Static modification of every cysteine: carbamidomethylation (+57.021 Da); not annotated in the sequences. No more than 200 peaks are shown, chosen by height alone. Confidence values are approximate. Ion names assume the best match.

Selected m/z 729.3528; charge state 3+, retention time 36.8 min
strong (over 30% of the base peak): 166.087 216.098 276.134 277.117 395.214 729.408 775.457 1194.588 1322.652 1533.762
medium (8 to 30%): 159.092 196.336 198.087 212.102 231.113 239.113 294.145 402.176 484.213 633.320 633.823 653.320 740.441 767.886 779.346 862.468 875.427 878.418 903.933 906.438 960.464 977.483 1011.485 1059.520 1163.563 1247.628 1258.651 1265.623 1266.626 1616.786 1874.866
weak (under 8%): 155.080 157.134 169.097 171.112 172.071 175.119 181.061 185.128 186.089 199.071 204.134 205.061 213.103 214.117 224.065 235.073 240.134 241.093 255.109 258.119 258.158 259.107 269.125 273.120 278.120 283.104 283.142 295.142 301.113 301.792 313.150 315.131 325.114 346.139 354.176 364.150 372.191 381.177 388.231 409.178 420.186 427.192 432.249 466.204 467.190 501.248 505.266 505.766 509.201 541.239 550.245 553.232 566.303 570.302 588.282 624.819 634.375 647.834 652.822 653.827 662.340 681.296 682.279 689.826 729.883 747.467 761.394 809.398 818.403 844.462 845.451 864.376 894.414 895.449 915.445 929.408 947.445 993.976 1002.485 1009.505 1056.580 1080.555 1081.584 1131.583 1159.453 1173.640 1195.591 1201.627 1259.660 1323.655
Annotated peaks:
166.087 → y1
294.145 → y2
381.177 → y3
864.376 → y8
239.113 → b2
395.214 → b3
775.457 → b7
388.231 → b7^2
862.468 → b8
1009.505 → b9
505.266 → b9^2
1080.555 → b10
1194.588 → b11
1265.623 → b12
633.320 → b12^2
1322.652 → b13
1533.762 → b15
276.134 → y2-18
277.117 → y2-17
364.150 → y3-17
420.186 → y4-18
844.462 → b8-18
845.451 → b8-17
1247.628 → b12-18
624.819 → b12-17^2
1258.651 → b13-64
652.822 → b13-18^2
653.320 → b13-17^2
1616.786 → b16-18
809.398 → b16-17^2
894.414 → b18-18^2
1874.866 → b19-18
1002.485 → b20-17^2
155.080 → PG internal
171.112 → GL internal
172.071 → NG internal
198.087 → NT-18 internal
212.102 → PN internal
216.098 → NT internal
235.073 → SM(+15.99) internal
255.109 → TNG-18 internal
269.125 → GPN internal
273.120 → TNG internal
313.150 → PNT internal
427.192 → PNTN internal
484.213 → PNTNG internal
213.103 → PN internal M+1
278.120 → y2-17 M+1
653.827 → b13-17^2 M+1
1195.591 → b11 M+1
1259.660 → b13-64 M+1
1266.626 → b12 M+1
1323.655 → b13 M+1
Proposed peptides:
- HTRPGLLSM(+15.99)ANAGPNTNGSQF | 0.99
Modified residues: oxidation on M9
Formula: C91H144N30O31S
Monoisotopic mass: 2185.0334 Da
Mass error: +1.4 ppm
Share of listed intensity explained: 58%
Bond coverage: 13 of 20
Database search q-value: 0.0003
Cleavage: one end was not made by the enzyme

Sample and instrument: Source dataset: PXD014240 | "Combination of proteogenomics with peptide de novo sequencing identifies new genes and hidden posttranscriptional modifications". Species: Sordaria macrospora. Digestion of the proteins employed trypsin.